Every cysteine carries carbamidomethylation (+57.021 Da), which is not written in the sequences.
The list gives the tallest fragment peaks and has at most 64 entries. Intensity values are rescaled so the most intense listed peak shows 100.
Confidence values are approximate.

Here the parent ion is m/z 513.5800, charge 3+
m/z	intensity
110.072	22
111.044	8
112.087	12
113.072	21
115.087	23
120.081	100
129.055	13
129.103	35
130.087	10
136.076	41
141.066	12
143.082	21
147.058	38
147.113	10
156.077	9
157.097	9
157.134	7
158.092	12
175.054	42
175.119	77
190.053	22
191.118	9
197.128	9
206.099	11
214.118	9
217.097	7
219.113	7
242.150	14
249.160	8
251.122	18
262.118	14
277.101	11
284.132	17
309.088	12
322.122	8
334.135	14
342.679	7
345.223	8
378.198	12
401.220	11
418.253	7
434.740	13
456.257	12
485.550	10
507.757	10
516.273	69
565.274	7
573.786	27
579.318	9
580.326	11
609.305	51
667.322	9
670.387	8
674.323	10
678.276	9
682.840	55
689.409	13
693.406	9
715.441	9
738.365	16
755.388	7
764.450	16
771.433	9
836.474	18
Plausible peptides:
#1 (carb)-MFADYLAHESRR, 0.90
Mods: carbamylation on the N-terminus
Calculated mass: 1537.7096 Da
Error: +5.6 ppm
Matched intensity: 58%
Bonds covered: 9 of 11
Protein match: Coatomer subunit epsilon (COPE, O14579)
Position in protein: 86-97
Species: Homo sapiens
Measured neutral mass: 1537.718 Da
Residues whose order the peaks leave open: H8-E9, S10-R11
Matched peaks: y1+ (175.12) | y3+ (418.25) | y5++ (342.68) | y6+ (755.39) | y6++ (378.20) | y7++ (434.74) | y8++ (516.27) | y9++ (573.79) | y10++ (609.31) | y11++ (682.84) | b1+ (175.05) | b2+ (322.12) | y1-NH3+ (158.09) | y5-NH3+ (667.32) | y6-NH3+ (738.37) | y8-NH3++ (507.76) | y9-NH3++ (565.27) | y11-NH3++ (674.32) | a1+ (147.06) | int(FA-CO) (191.12) | int(FA) (219.11) | H immonium (110.07) | R-NH3 immonium (112.09) | F immonium (120.08) | Y immonium (136.08)

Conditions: In terms of species, the sample is from Homo sapiens. Experimental condition: material: lung tissue; clinical group: lung squamous cell carcinoma tumor; method: label-free LC-MS/MS, Q Exactive, basic reversed-phase fractionation; fraction: bRPLC fraction 12. Digested with trypsin. MS2 fragmentation method: HCD.